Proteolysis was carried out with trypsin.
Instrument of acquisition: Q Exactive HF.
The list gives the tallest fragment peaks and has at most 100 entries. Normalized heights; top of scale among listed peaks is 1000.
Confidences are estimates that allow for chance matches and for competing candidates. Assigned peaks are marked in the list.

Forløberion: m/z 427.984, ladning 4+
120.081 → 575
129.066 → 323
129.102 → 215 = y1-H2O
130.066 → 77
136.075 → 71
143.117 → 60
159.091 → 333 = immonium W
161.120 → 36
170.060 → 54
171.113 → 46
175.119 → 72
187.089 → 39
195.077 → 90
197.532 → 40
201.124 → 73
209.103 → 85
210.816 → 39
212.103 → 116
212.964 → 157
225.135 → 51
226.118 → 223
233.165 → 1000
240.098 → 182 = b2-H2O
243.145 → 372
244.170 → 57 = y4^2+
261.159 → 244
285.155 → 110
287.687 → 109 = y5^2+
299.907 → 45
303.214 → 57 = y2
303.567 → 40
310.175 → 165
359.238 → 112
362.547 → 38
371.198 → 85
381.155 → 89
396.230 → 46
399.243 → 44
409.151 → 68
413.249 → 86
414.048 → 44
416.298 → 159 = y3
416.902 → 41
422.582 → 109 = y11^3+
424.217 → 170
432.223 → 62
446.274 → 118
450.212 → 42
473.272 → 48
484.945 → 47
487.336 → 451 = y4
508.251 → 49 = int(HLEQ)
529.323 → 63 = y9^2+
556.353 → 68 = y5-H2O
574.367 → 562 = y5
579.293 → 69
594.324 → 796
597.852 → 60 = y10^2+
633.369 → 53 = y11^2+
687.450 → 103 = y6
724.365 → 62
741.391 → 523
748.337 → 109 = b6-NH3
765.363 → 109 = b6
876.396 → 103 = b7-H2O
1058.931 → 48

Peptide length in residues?
14 amino acid residues.

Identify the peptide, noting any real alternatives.
EQWAHLEQLSAIRK
Estimated probability: 99%